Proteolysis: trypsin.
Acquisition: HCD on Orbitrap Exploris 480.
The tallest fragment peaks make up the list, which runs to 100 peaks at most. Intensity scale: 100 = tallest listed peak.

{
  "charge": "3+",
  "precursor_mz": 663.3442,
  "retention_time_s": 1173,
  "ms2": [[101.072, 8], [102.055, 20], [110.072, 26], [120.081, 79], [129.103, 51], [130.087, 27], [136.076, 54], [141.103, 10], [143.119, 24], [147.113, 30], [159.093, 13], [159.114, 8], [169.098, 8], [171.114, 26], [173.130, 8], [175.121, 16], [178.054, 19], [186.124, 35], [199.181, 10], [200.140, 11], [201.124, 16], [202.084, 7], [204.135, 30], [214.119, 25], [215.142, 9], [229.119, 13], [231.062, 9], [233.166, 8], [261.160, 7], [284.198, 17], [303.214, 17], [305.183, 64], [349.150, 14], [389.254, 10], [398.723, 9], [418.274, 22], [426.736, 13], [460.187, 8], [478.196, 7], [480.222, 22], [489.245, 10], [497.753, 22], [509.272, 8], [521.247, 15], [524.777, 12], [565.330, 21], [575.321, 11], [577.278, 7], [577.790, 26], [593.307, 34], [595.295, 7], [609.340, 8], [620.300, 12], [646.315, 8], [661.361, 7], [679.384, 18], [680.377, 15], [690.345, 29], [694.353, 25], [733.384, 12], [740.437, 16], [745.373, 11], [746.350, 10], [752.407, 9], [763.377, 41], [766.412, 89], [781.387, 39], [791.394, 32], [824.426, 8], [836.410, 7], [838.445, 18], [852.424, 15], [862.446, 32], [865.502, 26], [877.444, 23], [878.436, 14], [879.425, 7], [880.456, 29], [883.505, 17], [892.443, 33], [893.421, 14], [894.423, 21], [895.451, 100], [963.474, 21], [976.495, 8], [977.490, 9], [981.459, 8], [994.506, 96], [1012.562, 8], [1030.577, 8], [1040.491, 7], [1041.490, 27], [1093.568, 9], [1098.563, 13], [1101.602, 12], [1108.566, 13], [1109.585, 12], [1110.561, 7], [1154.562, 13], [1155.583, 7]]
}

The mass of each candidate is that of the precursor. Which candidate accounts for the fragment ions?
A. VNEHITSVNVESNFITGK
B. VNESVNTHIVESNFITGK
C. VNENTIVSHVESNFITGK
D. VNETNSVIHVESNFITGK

Choice A, VNEHITSVNVESNFITGK. b and y ions matched: 16 for A, 12 for B, 12 for C and 12 for D.

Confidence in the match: confident
Fragment ions:
895.45  y8
994.51  b9
766.41  y7
120.08  Imm-F
305.18  y3
129.10  y1-H2O
763.38  b7-H2O
781.39  b7
186.12  a2
593.31  b5
862.45  b8-H2O
147.11  y1
204.14  y2
880.46  b8
130.09  y1-NH3
110.07  Imm-H
214.12  b2
694.35  b6
877.44  y8-H2O
480.22  b4
497.75  b9++
102.06  Imm-E
679.38  y6
201.12  y4-NH3++
878.44  y8-NH3
349.15  int. SNF
1108.57  y10
229.12  int. VE
489.25  b9-NH3++
215.14  int. IT
977.49  y9-NH3
1093.57  b10
976.50  b9-H2O
233.17  int. FI-CO
646.32  b12-H2O++
478.20  int. ESNF
202.08  int. SN
261.16  int. FI
Likely interfering peptide: AVLFC[Carbamidomethyl]LSDDKR [z=2] - b2 171.11, y1 175.12, b3 284.20, y2 303.21, y5 620.30, y6 733.38, y7 893.42, y8 1040.49